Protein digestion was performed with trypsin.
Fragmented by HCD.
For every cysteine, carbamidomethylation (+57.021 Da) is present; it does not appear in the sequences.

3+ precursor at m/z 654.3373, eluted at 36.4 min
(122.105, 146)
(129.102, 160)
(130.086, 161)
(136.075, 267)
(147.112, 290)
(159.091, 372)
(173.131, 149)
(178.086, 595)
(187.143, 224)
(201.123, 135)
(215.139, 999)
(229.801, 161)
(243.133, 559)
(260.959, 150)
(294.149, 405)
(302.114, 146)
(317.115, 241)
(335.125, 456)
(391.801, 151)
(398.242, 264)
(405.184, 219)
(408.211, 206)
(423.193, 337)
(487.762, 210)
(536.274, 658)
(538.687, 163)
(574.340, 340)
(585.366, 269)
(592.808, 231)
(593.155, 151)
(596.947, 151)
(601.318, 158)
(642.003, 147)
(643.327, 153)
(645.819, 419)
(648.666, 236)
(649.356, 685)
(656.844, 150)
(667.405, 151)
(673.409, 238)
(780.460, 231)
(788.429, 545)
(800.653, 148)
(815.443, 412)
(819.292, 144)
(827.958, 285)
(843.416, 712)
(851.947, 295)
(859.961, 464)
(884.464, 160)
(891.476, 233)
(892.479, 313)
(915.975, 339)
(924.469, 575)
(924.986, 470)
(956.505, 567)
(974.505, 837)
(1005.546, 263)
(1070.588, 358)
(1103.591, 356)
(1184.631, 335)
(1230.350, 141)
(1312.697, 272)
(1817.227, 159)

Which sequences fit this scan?
LEEERSVLNNQLLEM(+15.99)K (confidence 0.99)

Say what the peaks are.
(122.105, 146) unknown
(129.102, 160) y1-H2O
(130.086, 161) y1-NH3
(136.075, 267) unknown
(147.112, 290) y1
(159.091, 372) unknown
(173.131, 149) unknown
(178.086, 595) unknown
(187.143, 224) unknown
(201.123, 135) unknown
(215.139, 999) a2
(229.801, 161) unknown
(243.133, 559) b2
(260.959, 150) unknown
(294.149, 405) y2
(302.114, 146) unknown
(317.115, 241) unknown
(335.125, 456) unknown
(391.801, 151) unknown
(398.242, 264) unknown
(405.184, 219) y3-H2O
(408.211, 206) unknown
(423.193, 337) y3
(487.762, 210) unknown
(536.274, 658) y4
(538.687, 163) unknown
(574.340, 340) unknown
(585.366, 269) unknown
(592.808, 231) b10^2
(593.155, 151) unknown
(596.947, 151) unknown
(601.318, 158) unknown
(642.003, 147) unknown
(643.327, 153) unknown
(645.819, 419) unknown
(648.666, 236) precursor-NH3^3
(649.356, 685) y5
(656.844, 150) unknown
(667.405, 151) unknown
(673.409, 238) unknown
(780.460, 231) unknown
(788.429, 545) unknown
(800.653, 148) unknown
(815.443, 412) unknown
(819.292, 144) unknown
(827.958, 285) unknown
(843.416, 712) b7
(851.947, 295) unknown
(859.961, 464) unknown
(884.464, 160) unknown
(891.476, 233) y7
(892.479, 313) unknown
(915.975, 339) unknown
(924.469, 575) y15^2
(924.986, 470) unknown
(956.505, 567) b8
(974.505, 837) unknown
(1005.546, 263) unknown
(1070.588, 358) unknown
(1103.591, 356) unknown
(1184.631, 335) unknown
(1230.350, 141) unknown
(1312.697, 272) unknown
(1817.227, 159) unknown